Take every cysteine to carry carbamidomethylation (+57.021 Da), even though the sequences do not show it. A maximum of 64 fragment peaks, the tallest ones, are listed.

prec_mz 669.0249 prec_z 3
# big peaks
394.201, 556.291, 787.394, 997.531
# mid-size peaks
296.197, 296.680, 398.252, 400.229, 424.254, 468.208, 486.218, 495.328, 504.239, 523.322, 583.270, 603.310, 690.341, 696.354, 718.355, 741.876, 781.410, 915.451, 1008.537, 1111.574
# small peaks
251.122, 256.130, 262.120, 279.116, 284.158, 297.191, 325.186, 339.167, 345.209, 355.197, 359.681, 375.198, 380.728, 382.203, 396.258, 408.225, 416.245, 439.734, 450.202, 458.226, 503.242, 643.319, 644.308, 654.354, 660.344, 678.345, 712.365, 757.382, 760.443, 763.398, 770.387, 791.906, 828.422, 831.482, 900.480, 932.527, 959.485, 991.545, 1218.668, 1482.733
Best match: AGVPVVPGTTEPIPSVEEAR (prob. 99%)
Precursor error: +0.0 ppm | Intensity explained: 62% | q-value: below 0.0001 | From protein: Acetyl-CoA carboxylase biotin carboxylase subunit (accC, A0A7Y4IMD7) | Taxon: Myxococcus xanthus | Observed mass: 2004.053 Da
What each peak is:
256.130  PGT internal
284.158  PSV internal
296.197  VPV internal
297.191  a4
325.186  b4
355.197  VPGT internal
375.198  y3
394.201  y7++
396.258  a5
424.254  b5
486.218  PGTTE internal
495.328  a6
504.239  y4
523.322  b6
583.270  PGTTEP internal
603.310  y5
690.341  y6
741.876  y14++
760.443  b9-H2O
787.394  y7
900.480  y8
997.531  y9
1008.537  b11
1218.668  b13
1482.733  y14

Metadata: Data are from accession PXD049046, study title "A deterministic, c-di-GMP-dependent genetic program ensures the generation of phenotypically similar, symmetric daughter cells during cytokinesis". Organism(s): Myxococcus xanthus. Experimental condition: material: cells; treatment: biotin 100 µM and cephalexin 35 µg/ml; time: 4 h; medium: 1% CTT liquid medium; extract: streptavidin enrichment of biotinylated proteins, on-bead tryptic digest. The protease used was trypsin. Peptides were fragmented with HCD and the spectra were recorded on Orbitrap Exploris 480.